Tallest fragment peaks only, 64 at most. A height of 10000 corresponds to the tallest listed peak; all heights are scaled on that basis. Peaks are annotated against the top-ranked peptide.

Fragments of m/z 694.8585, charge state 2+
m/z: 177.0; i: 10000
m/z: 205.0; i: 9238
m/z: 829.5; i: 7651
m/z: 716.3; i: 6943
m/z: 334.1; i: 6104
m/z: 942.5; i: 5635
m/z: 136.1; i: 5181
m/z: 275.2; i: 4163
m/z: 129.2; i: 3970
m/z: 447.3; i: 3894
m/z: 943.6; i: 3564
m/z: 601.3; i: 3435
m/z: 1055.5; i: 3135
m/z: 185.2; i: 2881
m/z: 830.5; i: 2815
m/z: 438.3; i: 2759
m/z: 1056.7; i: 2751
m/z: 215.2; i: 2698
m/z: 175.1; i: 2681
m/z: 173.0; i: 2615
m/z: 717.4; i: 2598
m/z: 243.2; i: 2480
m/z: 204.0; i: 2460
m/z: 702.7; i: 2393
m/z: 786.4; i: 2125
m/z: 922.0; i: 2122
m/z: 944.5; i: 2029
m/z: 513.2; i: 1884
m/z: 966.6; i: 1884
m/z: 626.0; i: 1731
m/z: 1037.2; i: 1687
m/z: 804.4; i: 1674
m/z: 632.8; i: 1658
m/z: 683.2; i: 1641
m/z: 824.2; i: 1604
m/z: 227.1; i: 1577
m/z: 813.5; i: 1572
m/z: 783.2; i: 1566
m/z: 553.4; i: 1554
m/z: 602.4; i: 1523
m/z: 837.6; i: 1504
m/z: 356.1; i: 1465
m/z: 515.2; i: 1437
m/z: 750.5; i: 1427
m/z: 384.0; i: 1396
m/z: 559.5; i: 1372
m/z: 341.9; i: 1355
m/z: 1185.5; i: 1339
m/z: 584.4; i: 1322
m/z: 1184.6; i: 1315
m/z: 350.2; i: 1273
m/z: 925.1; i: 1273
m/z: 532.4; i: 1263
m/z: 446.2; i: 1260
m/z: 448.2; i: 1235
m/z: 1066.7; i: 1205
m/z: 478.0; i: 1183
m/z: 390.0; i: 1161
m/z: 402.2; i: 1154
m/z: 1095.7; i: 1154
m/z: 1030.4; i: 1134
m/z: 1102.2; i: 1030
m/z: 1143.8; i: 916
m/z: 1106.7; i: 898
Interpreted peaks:
ion	m/z
y2	204.0
y3	275.2
y4	438.3
y5	601.3
y6	716.3
y7	829.5
y8	942.5
y9	1055.5
y10	1184.6
b2	205.0
b3	334.1
b4	447.3
b10	1185.5
y1-18	129.2
a2	177.0
immonium Y	136.1
b4+i	448.2
y5+i	602.4
y6+i	717.4
y7+i	830.5
y8+i	943.6
Plausible peptides:
1. GFELLLDYYAGK: almost certain
PTMs: none
Theoretical neutral mass: 1387.7024 Da
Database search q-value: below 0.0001
Precursor neutral mass: 1387.702 Da

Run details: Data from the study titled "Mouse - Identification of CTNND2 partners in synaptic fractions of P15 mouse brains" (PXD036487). The material is from Mus musculus. The study seeks binding partners of the synaptic protein CTNND2 (delta-catenin) in developing synapses. Synaptic membrane fractions from postnatal day 15 mouse brains were immunoprecipitated with an anti-CTNND2 antibody or control rabbit IgG, and the bound proteins were identified by LC-MS/MS. The sample: strain: Swiss; material: brain synaptic membrane fraction; time: postnatal day 15. The protease used was trypsin. The instrument was Orbitrap Fusion, and the fragmentation method was HCD. Expect fragment mass errors of up to 0.5 m/z.